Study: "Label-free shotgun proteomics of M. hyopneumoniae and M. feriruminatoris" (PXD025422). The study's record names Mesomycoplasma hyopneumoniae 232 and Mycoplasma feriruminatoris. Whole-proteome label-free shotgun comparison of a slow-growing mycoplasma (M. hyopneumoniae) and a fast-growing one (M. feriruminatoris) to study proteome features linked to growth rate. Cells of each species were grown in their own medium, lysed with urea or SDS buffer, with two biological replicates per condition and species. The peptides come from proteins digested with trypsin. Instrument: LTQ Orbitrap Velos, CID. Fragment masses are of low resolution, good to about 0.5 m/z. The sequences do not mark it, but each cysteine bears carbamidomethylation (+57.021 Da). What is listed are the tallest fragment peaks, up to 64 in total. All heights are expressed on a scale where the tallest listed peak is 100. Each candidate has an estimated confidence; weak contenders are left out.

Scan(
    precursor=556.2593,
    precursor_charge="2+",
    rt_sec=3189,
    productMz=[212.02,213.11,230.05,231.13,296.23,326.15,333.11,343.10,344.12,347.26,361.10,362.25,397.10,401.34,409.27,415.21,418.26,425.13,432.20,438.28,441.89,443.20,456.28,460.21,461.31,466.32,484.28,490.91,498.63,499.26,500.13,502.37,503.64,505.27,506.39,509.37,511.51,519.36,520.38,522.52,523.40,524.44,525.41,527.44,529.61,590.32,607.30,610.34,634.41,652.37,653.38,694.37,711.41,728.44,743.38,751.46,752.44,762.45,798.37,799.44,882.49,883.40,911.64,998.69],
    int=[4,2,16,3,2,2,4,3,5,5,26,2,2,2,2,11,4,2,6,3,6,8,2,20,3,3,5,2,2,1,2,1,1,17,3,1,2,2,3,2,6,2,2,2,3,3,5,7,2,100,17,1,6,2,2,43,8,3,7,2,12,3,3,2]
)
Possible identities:
1. DNMVFSAAEK: secure
Molecular formula: C47H74N12O17S
Theoretical neutral mass: 1110.5016 Da
Error: +2.2 ppm
Share of listed intensity explained: 75%
Protein: Protein translocase subunit SecA (secA, Q601A7)
Protein positions: 185-194
Species: Mesomycoplasma hyopneumoniae
Neutral mass: 1110.504 Da
Annotation: 347.26 [y3]; 418.26 [y4]; 505.27 [y5]; 652.37 [y6]; 751.46 [y7]; 882.49 [y8]; 441.89 [y8++]; 230.05 [b2]; 361.10 [b3]; 460.21 [b4]; 607.30 [b5]; 694.37 [b6]; 212.02 [b2-H2O]; 343.10 [b3-H2O]; 344.12 [b3-NH3]; 443.20 [b4-NH3]; 590.32 [b5-NH3]; 333.11 [a3]; 432.20 [a4]; 362.25 [b3 isotope]; 461.31 [b4 isotope]; 506.39 [y5 isotope]; 653.38 [y6 isotope]; 752.44 [y7 isotope]; 883.40 [y8 isotope]